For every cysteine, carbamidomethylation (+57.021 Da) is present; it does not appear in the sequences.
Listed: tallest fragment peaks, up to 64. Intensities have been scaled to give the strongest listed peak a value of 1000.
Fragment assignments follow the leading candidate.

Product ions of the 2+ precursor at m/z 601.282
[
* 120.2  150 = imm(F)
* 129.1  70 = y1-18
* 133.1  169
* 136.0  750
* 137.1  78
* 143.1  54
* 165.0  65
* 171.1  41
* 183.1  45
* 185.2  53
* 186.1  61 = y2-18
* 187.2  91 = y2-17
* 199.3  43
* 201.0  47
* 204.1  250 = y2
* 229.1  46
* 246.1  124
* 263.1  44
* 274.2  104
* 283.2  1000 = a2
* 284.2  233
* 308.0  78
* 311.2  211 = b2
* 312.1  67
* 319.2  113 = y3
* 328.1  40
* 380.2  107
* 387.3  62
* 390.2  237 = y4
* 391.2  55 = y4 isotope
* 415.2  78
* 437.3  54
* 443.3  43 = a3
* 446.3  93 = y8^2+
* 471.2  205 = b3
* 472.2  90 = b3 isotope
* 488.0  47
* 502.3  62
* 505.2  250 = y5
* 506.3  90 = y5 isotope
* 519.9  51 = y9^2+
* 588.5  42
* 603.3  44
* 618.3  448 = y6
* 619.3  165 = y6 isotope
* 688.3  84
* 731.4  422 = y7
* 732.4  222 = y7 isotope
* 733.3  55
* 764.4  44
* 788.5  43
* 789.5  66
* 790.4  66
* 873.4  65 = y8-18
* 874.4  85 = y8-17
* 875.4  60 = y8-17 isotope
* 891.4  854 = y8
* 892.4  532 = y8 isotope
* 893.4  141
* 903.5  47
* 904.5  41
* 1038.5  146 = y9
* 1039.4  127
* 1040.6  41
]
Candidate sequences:
- YFCLLDADGK - 99%
Chemical formula: C54H80N12O17S | Calculated mass: 1200.5485 Da | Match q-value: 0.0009 | Observed mass: 1200.549 Da | Order not shown by the fragments: G9-K10

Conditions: enzyme=trypsin. Peptides were fragmented with HCD and the spectra were recorded on Orbitrap Fusion. Fragment m/z values are accurate only to about 0.5.